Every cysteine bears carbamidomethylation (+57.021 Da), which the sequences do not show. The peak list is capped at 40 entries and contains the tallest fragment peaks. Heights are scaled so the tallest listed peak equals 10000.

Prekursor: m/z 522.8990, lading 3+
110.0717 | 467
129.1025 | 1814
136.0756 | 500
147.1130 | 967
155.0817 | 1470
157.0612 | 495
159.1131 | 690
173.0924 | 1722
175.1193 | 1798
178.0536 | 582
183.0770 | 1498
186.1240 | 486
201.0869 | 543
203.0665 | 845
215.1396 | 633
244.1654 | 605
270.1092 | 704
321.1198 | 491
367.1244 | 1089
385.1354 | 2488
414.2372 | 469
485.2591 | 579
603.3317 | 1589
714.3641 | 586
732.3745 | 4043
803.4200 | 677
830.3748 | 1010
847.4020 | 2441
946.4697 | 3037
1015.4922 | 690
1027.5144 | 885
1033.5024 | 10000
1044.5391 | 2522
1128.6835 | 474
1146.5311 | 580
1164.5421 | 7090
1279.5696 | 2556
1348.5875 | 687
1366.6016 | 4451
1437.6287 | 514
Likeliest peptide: EASDMSVDETGGGRR (0.99)
Modified residues: none | Elemental formula: C59H99N21O27S | Intensity explained: 76% | Bond coverage: 10 of 14 | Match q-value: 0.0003 | Protein: FACT complex subunit SPT16 (SPT16, P32558) | Residues: 763-777 | Organism: Saccharomyces cerevisiae | Observed mass: 1565.675 Da | Residues whose order the peaks leave open: T10-R14
Fragment assignments: 173.0924 a2, 175.1193 y1, 183.0770 b2-H2O, 201.0869 b2, 203.0665 SD internal, 270.1092 b3-H2O, 385.1354 b4-H2O, 485.2591 y5-NH3, 603.3317 y6, 714.3641 y7-H2O, 732.3745 y7, 830.3748 y8-NH3, 847.4020 y8, 946.4697 y9, 1015.4922 y10-H2O, 1033.5024 y10, 1146.5311 y11-H2O, 1164.5421 y11, 1279.5696 y12, 1348.5875 y13-H2O, 1366.6016 y13, 1437.6287 y14

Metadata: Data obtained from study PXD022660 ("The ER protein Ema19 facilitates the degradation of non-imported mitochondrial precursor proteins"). The study's record names Chlamydomonas reinhardtii and Saccharomyces cerevisiae. Yeast grown in full glucose medium, glass-bead lysis, GFP-Trap pull-down, on-bead trypsin digest, C18 stage tips; 30 cm C18 column, 90 min gradient, Q Exactive HF, data-dependent top15 HCD. Conditions of this sample: material: cell lysate; medium: full medium with 2% glucose; extract: GFP-Trap co-immunoprecipitation, on-bead tryptic digest. The peptides come from proteins digested with trypsin. The measurements were made on Q Exactive HF. The peak lists were processed by MaxQuant, which moves fragments of known charge to their 1+ m/z.